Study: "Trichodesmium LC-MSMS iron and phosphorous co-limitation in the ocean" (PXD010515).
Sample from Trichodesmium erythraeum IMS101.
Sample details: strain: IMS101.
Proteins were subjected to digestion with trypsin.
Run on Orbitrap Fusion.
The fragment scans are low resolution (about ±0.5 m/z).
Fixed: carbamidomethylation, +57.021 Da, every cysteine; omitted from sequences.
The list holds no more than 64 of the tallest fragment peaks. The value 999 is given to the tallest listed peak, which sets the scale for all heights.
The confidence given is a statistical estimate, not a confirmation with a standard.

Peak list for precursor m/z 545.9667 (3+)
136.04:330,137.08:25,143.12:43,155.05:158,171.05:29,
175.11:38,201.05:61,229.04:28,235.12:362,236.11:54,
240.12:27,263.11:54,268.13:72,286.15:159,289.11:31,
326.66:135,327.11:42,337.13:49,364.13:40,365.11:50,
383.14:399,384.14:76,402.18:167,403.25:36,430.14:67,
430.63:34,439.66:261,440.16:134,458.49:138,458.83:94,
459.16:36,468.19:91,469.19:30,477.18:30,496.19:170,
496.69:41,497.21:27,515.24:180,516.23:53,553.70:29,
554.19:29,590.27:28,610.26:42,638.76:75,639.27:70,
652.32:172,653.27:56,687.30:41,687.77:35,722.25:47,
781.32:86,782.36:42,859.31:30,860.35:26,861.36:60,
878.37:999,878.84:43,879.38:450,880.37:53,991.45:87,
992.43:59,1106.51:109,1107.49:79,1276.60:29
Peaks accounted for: [(175.11, "y1"), (289.11, "y2"), (402.18, "y3"), (515.24, "y4"), (652.32, "y5"), (326.66, "y5^2+"), (781.32, "y6"), (878.37, "y7"), (439.66, "y7^2+"), (991.45, "y8"), (496.19, "y8^2+"), (1106.51, "y9"), (553.70, "y9^2+"), (610.26, "y10^2+"), (1276.60, "y11"), (638.76, "y11^2+"), (687.30, "y12^2+"), (458.49, "y12^3+"), (263.11, "b2"), (861.36, "y7-NH3"), (235.12, "a2"), (136.04, "Y immonium"), (403.25, "y3 13C"), (516.23, "y4 13C"), (653.27, "y5 13C"), (782.36, "y6 13C"), (992.43, "y8 13C"), (1107.49, "y9 13C")]
Candidates, best first:
* YVPGIDIPEHIINR (confidence 99%)
Matched intensity: 59%
Backbone bonds with an ion: 12 of 13
Source protein: Methylenetetrahydrofolate reductase (Tery_4692, Q10VR8)
Location: 229-242
Taxon: Trichodesmium erythraeum
Observed mass: 1634.878 Da